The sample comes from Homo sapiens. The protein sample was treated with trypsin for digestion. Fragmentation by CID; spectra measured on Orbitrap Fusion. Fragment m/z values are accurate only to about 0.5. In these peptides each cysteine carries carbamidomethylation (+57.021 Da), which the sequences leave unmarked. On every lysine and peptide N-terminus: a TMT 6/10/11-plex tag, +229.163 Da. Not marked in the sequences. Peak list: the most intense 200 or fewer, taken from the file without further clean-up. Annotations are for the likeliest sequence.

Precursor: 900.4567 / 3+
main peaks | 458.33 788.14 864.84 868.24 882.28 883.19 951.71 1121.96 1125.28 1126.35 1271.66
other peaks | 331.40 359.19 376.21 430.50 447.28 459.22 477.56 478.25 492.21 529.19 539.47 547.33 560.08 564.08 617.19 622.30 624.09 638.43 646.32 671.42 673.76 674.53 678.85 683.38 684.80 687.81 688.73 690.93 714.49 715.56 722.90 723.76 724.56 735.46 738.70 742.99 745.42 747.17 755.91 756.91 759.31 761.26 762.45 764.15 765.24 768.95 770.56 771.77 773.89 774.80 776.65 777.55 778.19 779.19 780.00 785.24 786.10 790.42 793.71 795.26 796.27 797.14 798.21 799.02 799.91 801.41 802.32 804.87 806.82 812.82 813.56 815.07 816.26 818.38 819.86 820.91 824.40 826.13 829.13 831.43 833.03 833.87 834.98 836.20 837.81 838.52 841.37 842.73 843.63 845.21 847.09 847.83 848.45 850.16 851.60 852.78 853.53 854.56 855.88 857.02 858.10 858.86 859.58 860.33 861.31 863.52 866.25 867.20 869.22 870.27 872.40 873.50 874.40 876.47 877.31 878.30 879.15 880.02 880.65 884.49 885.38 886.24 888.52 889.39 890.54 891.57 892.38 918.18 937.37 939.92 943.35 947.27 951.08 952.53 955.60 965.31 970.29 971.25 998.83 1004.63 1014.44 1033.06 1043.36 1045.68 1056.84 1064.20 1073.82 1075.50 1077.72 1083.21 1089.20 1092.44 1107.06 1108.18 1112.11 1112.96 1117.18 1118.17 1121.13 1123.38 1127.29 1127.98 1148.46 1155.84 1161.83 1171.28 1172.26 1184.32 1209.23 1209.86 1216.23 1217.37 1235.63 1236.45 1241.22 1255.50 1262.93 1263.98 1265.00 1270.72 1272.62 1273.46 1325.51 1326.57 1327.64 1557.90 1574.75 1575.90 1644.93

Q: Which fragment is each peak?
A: y6 at 617.19 | y8 +GS at 761.26 | y9 +L at 874.40 | y10 +P at 971.25 | y12 +PG at 1125.28 | y14 +AE at 1325.51 | y18^2 at 951.71 | y22^2 at 1121.96 | y23^2 +V at 1171.28 | b1 +E at 359.19 | b2 +V at 458.33 | b5 +PGA at 683.38 | b6 +D at 798.21 | b10^2 at 687.81 | b12 +AE at 1574.75 | b12^2 at 788.14 | b13^2 +P at 836.20 | b14^2 +G at 864.84 | b19^2 at 1077.72 | b14-18^2 at 855.88 | b2 13C at 459.22 | y8 13C at 762.45 | b6 13C at 799.02 | y12 13C at 1126.35 | y14 13C at 1326.57

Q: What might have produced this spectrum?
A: EVPGADRYQEAEPGPLGSAVGSQR (firm, 99%)

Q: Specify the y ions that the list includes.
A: y6, y8, y9, y10, y12, y14, y18, y22 and y23.

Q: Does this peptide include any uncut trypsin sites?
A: After R7; 1 in total.

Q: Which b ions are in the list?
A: b1, b2, b5, b6, b10, b12, b13, b14 and b19.

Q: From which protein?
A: Splicing regulator ARVCF (ARVCF, O00192), residues 585 to 608.